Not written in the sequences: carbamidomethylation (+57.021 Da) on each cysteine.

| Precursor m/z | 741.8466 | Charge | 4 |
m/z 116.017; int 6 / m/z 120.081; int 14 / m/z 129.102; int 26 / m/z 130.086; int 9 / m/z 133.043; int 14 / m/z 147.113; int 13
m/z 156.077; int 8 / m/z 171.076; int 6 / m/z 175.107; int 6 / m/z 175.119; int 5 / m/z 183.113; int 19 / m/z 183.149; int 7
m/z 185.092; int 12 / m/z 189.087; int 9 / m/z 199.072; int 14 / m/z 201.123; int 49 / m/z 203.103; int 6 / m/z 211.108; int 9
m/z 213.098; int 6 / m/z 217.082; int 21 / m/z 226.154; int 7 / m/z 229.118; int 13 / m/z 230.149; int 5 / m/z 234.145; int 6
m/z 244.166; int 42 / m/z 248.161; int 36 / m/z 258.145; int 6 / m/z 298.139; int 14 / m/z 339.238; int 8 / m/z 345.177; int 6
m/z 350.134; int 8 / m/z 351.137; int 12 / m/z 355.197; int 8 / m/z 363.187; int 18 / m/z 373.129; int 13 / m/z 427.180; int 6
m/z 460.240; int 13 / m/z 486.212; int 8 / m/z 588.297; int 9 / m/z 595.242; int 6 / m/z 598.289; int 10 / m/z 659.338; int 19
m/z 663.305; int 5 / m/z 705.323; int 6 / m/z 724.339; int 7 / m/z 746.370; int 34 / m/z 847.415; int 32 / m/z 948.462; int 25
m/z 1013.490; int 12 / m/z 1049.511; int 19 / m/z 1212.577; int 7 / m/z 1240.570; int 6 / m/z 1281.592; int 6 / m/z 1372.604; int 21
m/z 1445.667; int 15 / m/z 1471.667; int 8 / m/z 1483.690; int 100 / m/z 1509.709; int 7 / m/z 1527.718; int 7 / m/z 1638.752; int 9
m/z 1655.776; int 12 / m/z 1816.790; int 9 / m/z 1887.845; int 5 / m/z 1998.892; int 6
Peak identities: 201.123 -> a2, 244.166 -> y2, 746.370 -> y7, 847.415 -> y8, 129.102 -> y1-H2O, 948.462 -> y9, 1049.511 -> y10, 659.338 -> y6, 133.043 -> imm(C(cam)), 298.139 -> b3-H2O, 147.113 -> y1, 229.118 -> b2, 460.240 -> y4, 130.086 -> y1-NH3, 588.297 -> y5, 1638.752 -> b14-H2O, 211.108 -> b2-H2O, 1816.790 -> b15, 339.238 -> int PLK, 355.197 -> y3-H2O, 226.154 -> y2-H2O, 1509.709 -> b13-H2O, 1527.718 -> b13, 427.180 -> b4-H2O, 1998.892 -> b17-H2O
Top candidate: EVSEPLKQEEKDDECVTTTSAQSEPK
Assignment confidence: probable
Modified residues: only the fixed ones
Theoretical neutral mass: 2963.3554 Da
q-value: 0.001
From protein: SFRICE_023129 (SFRICE_023129, A0A2H1W6M4)
Species: Spodoptera frugiperda
Order taken from the database: E1-V2, S3-D13, E14-C15, S23-E24

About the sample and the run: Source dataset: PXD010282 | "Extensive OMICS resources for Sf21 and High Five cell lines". Species in the dataset: Spodoptera frugiperda and Trichoplusia ni. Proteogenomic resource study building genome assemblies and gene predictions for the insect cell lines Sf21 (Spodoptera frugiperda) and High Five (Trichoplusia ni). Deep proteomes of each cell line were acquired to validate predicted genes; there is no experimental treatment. Proteolysis was carried out with trypsin. Processing: isotope clusters collapsed and converted to charge 1; other peaks left as measured.